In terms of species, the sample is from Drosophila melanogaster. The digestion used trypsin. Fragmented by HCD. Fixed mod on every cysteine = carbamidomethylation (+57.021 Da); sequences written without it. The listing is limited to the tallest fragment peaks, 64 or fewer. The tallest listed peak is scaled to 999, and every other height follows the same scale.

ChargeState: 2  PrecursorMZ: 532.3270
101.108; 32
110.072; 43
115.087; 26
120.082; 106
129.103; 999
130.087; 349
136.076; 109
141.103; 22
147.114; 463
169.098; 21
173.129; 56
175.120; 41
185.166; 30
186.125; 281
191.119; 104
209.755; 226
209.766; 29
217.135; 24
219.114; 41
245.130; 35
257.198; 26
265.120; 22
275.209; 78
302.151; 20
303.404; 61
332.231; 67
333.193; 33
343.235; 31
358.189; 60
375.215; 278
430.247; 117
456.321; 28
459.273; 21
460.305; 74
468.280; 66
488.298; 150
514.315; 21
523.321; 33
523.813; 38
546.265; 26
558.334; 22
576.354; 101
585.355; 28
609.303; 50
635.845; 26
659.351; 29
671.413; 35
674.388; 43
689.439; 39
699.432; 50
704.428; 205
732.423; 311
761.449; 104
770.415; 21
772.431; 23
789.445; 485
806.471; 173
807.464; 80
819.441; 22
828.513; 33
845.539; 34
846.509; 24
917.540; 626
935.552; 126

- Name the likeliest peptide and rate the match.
  - AFRIPFGKK, 0.99

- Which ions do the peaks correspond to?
  129.103 is y1-H2O | 917.540 is b8 | 789.445 is b7 | 147.114 is y1 | 130.087 is y1-NH3 | 732.423 is b6 | 186.125 is internal GK | 375.215 is b3 | 704.428 is a6 | 488.298 is b4 | 430.247 is internal PFGK | 120.082 is immonium F | 191.119 is a2 | 761.449 is a7 | 576.354 is y5 | 275.209 is y2 | 460.305 is a4 | 332.231 is y3 | 358.189 is b3-NH3 | 219.114 is b2 | 689.439 is y6 | 523.813 is precursor-NH3^2 | 245.130 is internal PF | 845.539 is y7 | 828.513 is y7-NH3 | 333.193 is internal FGK | 523.321 is precursor-H2O^2 | 101.108 is immonium K | 585.355 is b5 | 257.198 is y2-H2O | 217.135 is internal PF-CO | 459.273 is b8^2 | 514.315 is internal FRIP | 302.151 is internal PFG

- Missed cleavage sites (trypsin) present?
  2 skipped, after R3 and K8.

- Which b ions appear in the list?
  b2, b3, b4, b5, b6, b7 and b8.